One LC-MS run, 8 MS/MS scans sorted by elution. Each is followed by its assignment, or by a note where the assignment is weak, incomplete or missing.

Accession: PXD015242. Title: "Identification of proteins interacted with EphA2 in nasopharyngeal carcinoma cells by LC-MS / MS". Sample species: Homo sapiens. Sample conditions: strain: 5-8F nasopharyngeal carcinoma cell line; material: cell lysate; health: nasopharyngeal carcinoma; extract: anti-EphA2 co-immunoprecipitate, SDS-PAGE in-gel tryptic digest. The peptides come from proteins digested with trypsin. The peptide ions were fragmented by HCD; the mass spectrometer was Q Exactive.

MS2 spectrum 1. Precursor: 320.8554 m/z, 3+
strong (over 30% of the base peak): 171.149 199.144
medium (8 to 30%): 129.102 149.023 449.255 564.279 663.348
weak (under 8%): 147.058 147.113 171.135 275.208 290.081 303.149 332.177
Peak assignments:
147.113 y1 +K
275.208 y2 +K
449.255 y3 +C(+71.04)
564.279 y4 +D
663.348 y5 +V
332.177 y5^2
199.144 b2 +VV
129.102 y1-18
171.149 a2
290.081 internal DC(+71.04)
303.149 internal C(+71.04)K
Call: VVVVDC(+71.04)KK
P(correct): 90%
Modifications: propionamide on C6 | Formula: C42H77N11O12S | Monoisotopic mass: 959.5474 Da | Mass error: -3.1 ppm | Cleavages seen: 6 of 7 | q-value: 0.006 | From protein: Mitochondrial import inner membrane translocase subunit TIM50 (TIMM50, Q3ZCQ8) | Order not shown by the fragments: none

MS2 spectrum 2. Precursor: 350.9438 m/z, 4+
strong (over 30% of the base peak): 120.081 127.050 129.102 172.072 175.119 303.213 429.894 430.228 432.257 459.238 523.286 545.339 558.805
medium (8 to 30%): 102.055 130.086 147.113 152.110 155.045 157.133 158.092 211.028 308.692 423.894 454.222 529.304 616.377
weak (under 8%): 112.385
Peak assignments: no assignments
Call: no peptide assigned

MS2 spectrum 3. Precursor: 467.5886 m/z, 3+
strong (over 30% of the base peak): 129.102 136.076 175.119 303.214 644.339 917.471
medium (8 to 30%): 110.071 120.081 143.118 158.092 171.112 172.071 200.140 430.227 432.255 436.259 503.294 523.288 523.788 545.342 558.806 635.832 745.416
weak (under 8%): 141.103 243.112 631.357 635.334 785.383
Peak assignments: no assignments
Call: unknown

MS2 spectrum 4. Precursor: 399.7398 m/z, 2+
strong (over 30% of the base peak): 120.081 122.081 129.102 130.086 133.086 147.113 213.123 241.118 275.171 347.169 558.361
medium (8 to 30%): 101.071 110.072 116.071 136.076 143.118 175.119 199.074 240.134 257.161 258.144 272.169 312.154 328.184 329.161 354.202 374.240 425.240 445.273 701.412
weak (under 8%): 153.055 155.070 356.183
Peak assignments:
147.113 y1 +K
275.171 y2 +Q
374.240 y3 +V
445.273 y4 +A
558.361 y5 +L
241.118 b2 +PE(+14.02)
354.202 b3 +L
425.240 b4 +A
129.102 y1-18
130.086 y1-17
257.161 y2-18
258.144 y2-17
213.123 a2
328.184 internal E(+14.02)LA
101.071 Q immonium
Call: PE(+14.02)LAVQK
P(correct): 90%
Modifications: methylation on E2 | Formula: C36H63N9O11 | Monoisotopic mass: 797.4647 Da | Mass error: +0.4 ppm | Cleavages seen: 5 of 6 | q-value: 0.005 | From protein: 26S proteasome non-ATPase regulatory subunit 7 (PSMD7, P51665) | Order not shown by the fragments: P1-E2

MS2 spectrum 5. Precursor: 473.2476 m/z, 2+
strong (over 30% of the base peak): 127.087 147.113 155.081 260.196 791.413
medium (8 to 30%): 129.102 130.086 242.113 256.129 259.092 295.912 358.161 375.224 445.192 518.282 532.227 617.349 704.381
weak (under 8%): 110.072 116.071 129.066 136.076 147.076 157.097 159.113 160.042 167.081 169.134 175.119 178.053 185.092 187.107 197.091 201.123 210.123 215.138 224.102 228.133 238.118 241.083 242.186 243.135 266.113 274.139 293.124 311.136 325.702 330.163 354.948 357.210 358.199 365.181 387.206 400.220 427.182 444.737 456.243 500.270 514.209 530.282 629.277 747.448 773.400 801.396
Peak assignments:
147.113 y1 +K
260.196 y2 +I
375.224 y3 +D
518.282 y4 +E(+14.02)
617.349 y5 +V
704.381 y6 +S
791.413 y7 +S
444.737 y8^2 +P
155.081 b2 +GP
242.113 b3 +S
129.102 y1-18
130.086 y1-17
242.186 y2-18
357.210 y3-18
358.199 y3-17
500.270 y4-18
773.400 y7-18
387.206 y7-18^2
224.102 b3-18
311.136 b4-18
127.087 a2
157.097 internal PS-28
159.113 internal SV-28
167.081 internal PS-18
185.092 internal PS
187.107 internal SV
215.138 internal VE(+14.02)-28
241.083 internal E(+14.02)D-18
243.135 internal VE(+14.02)
256.129 internal SSV-18
259.092 internal E(+14.02)D
274.139 internal SSV
330.163 internal SVE(+14.02)
358.161 internal VE(+14.02)D
445.192 internal SVE(+14.02)D
629.277 internal PSSVE(+14.02)D
Call: GPSSVE(+14.02)DIK
P(correct): 90%
Modifications: methylation on E6 | Formula: C40H68N10O16 | Monoisotopic mass: 944.4815 Da | Mass error: -0.9 ppm | Cleavages seen: 8 of 8 | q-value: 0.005 | From protein: Nucleophosmin (NPM1, P06748) | Order not shown by the fragments: none

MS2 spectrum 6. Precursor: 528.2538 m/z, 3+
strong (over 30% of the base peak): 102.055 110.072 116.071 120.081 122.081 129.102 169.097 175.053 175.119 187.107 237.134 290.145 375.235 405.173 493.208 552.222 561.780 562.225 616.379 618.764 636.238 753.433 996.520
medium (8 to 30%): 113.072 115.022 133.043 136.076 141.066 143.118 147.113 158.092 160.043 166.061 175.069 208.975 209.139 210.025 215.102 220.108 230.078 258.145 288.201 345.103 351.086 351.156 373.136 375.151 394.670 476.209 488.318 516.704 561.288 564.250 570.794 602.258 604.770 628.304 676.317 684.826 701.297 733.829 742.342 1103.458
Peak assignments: no assignments
Call: unidentified

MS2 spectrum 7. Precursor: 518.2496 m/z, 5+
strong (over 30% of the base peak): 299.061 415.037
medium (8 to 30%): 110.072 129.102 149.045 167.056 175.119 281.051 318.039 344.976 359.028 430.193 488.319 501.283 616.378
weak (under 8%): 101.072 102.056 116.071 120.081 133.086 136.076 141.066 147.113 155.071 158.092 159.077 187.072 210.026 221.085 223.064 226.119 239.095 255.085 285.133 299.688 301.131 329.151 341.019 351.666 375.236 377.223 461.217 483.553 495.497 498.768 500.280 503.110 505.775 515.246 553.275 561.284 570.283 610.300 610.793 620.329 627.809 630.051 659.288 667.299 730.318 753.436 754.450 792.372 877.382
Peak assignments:
175.119 y1 +R
375.236 y3 +SL
488.319 y4 +L
616.378 y5 +Q
753.436 y6 +H
377.223 y6^2
505.775 y8^2 +NE(+14.02)
627.809 y10^2 +DE
187.072 b2 +AD
430.193 b4 +KD
730.318 b6 +YH
877.382 b7 +F
610.300 b10^2 +KVD
483.553 b12^3 +ND
158.092 y1-17
299.688 y5-18^2
561.284 y9-18^2
159.077 a2
101.072 Q immonium
102.056 E immonium
110.072 H immonium
120.081 F immonium
136.076 Y immonium
Call: ADKDYHFKVDNDENE(+14.02)HQLSLR
P(correct): 40%
Other contenders: ADKDYHFKVDNDE(+14.02)NEHQLSLR, probability 35%; ADKDYHFKVDND(+14.02)ENEHQLSLR, probability 10%; anything else, probability 15%
The site of the modification is ambiguous.
From protein: Nucleophosmin (NPM1, P06748)

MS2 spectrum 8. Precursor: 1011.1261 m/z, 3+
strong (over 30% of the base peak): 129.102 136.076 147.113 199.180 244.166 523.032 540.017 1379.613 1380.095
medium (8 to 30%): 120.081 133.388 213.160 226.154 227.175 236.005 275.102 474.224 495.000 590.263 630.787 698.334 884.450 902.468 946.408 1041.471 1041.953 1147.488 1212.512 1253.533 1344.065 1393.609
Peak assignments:
147.113 y1 +K
244.166 y2 +P
1253.533 y11
226.154 b2 +KP
129.102 y1-18
120.081 F immonium
Call: KPKVVFSSDESSEEDLSAEM(+15.99)TEDETPK as its M+1 isotope
P(correct): 60%
Other contenders: anything else, probability 40%